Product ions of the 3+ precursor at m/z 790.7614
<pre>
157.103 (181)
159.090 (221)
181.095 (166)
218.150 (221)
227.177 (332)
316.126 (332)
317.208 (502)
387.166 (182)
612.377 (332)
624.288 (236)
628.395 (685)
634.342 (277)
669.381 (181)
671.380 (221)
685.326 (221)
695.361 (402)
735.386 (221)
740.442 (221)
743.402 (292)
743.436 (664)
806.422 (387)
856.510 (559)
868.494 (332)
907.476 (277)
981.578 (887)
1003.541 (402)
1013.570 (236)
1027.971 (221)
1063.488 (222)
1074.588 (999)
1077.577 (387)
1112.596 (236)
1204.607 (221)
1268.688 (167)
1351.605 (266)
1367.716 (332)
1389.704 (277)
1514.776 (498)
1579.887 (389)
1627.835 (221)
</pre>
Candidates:
- LLVTNAGAGAIWEAM(+15.99)LDPTLVAK	secure
Monoisotopic mass: 2369.2665 Da; Bond coverage: 13 of 22; Order not fixed by the main ion series: V3-A6, G9-A10, W12-E13, P18-L20, A22-K23
Ions assigned: imm W (159.090), y2 (218.150), b2 (227.177), int(WE) (316.126), y3 (317.208), int(WEA) (387.166), b6 (612.377), y6 (628.395), b7 (669.381), y12 2+ (695.361), b8 (740.442), y13-NH3 2+ (743.402), y7 (743.436), y8 (856.510), b10 (868.494), b11 (981.578), y9 (1003.541), y10 (1074.588), b14 (1367.716), y12 (1389.704), b15 (1514.776), b16 (1627.835)
Probably co-isolated: FEGDSWDLASSVGLTATM(+15.99)VAAAR (3+), giving y6 (634.342), y7 (735.386), y8 (806.422), y9 (907.476), y11 (1077.577)

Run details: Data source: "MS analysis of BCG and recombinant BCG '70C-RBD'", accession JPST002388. The sample: organism: Mycobacterium bovis BCG; medium: Sauton medium; extract: SDS-PAGE gel band, in-gel trypsin digest. Digested with trypsin. Run on TripleTOF 5600.